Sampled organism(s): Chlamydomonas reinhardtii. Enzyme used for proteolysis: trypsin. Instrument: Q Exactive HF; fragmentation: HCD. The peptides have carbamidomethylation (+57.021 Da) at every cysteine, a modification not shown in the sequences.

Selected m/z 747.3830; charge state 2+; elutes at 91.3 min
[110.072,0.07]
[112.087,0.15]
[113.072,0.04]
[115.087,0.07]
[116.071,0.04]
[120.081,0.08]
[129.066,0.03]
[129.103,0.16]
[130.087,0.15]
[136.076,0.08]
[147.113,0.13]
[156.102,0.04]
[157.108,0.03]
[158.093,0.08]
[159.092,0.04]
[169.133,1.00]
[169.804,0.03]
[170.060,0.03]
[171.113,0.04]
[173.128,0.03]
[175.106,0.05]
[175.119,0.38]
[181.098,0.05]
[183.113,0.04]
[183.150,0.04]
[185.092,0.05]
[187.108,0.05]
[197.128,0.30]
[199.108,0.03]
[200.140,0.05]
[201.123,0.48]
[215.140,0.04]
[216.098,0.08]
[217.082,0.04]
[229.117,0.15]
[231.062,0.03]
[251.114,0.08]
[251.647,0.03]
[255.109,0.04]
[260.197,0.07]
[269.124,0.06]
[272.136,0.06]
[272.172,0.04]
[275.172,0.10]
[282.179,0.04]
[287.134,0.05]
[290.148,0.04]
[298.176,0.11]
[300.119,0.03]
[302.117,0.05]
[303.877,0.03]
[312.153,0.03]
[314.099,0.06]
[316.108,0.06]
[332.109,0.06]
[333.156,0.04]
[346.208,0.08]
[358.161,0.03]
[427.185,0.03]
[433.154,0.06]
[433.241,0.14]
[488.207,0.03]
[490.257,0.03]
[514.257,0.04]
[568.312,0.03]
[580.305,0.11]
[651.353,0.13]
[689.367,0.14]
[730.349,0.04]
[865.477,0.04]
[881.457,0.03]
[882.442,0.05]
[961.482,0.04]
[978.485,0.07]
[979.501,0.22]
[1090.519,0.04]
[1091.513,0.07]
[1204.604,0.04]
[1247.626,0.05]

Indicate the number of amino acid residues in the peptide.
It contains 15 residues.

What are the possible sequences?
1. PVTTDDTIAFSAGAK, secure

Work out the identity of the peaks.
120.08: imm. F | 129.07: internal AG | 129.10: y1-H2O | 130.09: y1-NH3 | 147.11: y1 | 169.13: a2 | 197.13: b2 | 200.14: y2-H2O | 201.12: y2-NH3 | 215.14: internal TI | 216.10: internal SAG | 217.08: internal TD | 231.06: internal DD | 275.17: y3 | 287.13: internal SAGA | 298.18: b3 | 314.10: internal TDD-H2O | 332.11: internal TDD | 346.21: y4 | 433.15: internal TTDD | 433.24: y5 | 580.31: y6 | 651.35: y7 | 865.48: y9

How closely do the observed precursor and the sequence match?
With a calculated m/z of 747.3777, the error comes to +7.0 ppm.

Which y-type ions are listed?
y1, y3, y4, y5, y6, y7 and y9.